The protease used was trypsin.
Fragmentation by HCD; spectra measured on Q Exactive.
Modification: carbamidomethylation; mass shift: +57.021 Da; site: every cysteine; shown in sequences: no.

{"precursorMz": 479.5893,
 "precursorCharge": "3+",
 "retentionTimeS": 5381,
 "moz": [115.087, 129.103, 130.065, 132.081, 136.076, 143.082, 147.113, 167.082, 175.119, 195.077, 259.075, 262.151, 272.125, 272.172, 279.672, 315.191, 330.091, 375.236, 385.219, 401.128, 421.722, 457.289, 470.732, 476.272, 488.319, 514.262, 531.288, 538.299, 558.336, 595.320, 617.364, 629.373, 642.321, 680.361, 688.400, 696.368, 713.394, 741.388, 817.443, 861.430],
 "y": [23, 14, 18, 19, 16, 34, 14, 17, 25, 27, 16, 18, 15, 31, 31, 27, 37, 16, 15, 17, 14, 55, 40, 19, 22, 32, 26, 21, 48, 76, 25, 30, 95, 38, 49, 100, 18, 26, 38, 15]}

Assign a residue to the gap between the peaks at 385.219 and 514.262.
They sit 129.043 apart, and that matches glutamate (E) (residue mass 129.043).

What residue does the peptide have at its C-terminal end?
Arginine, i.e. R.

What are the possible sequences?
RVEEQVTGSYLR
Match confidence: 99%

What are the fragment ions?
m/z 175.119: y1
m/z 538.299: y4
m/z 595.320: y5
m/z 696.368: y6
m/z 385.219: b3
m/z 514.262: b4
m/z 642.321: b5
m/z 741.388: b6
m/z 421.722: b7++
m/z 713.394: a6
m/z 136.076: imm(Y)
Further peaks fit a co-eluting peptide: AAEAELLSR [z=2] - b2 143.082, y2 262.151, b3 272.125, y3 375.236, y4 488.319, y5 617.364, y6 688.400, y7 817.443